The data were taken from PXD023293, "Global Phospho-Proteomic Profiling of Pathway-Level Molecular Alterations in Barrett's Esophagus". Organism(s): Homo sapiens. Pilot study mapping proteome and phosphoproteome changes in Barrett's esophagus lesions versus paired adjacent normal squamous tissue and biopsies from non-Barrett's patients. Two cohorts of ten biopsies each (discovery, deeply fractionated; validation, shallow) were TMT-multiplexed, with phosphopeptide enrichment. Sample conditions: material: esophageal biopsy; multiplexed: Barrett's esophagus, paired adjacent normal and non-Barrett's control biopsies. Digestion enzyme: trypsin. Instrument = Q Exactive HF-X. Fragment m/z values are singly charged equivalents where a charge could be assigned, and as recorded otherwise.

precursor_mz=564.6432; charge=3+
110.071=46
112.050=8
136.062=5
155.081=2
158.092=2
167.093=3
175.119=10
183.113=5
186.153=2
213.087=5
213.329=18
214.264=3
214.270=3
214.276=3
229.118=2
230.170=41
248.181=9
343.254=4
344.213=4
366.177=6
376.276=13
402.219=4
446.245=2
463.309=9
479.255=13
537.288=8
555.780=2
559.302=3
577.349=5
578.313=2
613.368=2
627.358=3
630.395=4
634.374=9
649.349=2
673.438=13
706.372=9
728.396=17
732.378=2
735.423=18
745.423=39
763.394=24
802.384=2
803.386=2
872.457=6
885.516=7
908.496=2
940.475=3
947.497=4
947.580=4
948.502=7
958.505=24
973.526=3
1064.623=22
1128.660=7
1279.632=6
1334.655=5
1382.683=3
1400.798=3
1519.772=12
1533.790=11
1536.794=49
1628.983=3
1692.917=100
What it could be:
1. [TMT6plex]-IMRDPDTGNSK[TMT6plex]: confident, 99%
Molecular formula: C65[13C]8H124N18[15N]2O23S | Theoretical neutral mass: 1690.9078 Da | Backbone bonds with an ion: 8 of 10 | Neutral mass: 1690.908 Da
Matched peaks:
* 230.170 = cleaved tag
* 343.254 = b1
* 376.276 = y1
* 463.309 = y2
* 479.255 = b6^2
* 577.349 = y3
* 613.368 = b3-NH3
* 630.395 = b3
* 634.374 = y4
* 728.396 = b4-NH3
* 735.423 = y5
* 745.423 = b4
* 940.475 = b6-NH3
* 947.497 = y7